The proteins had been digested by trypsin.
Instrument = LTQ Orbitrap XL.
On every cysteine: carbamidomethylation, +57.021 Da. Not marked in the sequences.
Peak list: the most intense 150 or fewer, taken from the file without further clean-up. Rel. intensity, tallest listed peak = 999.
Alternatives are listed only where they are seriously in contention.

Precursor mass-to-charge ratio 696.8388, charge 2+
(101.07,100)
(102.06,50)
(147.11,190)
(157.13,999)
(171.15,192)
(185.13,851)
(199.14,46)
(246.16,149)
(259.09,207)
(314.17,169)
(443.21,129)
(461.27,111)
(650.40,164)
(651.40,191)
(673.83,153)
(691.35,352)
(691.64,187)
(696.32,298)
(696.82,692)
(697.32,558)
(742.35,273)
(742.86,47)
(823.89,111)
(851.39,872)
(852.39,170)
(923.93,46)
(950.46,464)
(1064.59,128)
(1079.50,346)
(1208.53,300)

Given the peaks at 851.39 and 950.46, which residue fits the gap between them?
The spacing comes out at 99.07. That corresponds to valine (V), residue mass 99.07.

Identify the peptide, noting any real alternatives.
ALEEVCTETNVK
Confidence: high

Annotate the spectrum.
imm(E) at 102.06, y1 at 147.11, a2 at 157.13, b2 at 185.13, int. EE at 259.09, b3 at 314.17, b4 at 443.21, y4 at 461.27, y7 at 851.39, y7+i at 852.39, y8 at 950.46, y9 at 1079.50, y10 at 1208.53

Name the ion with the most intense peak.
m/z 157.13: a2, the first 2 residues (AL), charge 1+, minus CO.